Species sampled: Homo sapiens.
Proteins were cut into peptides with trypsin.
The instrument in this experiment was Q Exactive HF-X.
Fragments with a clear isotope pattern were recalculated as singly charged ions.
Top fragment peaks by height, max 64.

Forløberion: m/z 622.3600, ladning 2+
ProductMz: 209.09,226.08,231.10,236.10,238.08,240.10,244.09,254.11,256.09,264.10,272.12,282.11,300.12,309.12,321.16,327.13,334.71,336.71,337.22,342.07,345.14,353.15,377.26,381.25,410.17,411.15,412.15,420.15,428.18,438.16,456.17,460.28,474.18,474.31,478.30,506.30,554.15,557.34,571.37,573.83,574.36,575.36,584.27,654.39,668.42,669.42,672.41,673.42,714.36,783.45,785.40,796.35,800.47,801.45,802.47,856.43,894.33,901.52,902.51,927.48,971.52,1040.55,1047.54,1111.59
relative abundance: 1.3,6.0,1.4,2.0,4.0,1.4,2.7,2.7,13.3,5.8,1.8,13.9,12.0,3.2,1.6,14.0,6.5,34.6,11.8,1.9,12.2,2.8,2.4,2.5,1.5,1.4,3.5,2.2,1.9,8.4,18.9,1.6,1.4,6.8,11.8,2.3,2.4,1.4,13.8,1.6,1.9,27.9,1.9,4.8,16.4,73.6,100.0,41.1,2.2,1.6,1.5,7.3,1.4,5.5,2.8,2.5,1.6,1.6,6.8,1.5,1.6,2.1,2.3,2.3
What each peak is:
y8	856.43
y11	1111.59
y6	714.36
y10	1040.55
y7	785.40
y9	927.48
Call: K[Label:2H(4)]ALAAAGYDVEK[Label:2H(4)]
Certainty: 0.65
Observed mass: 1242.705 Da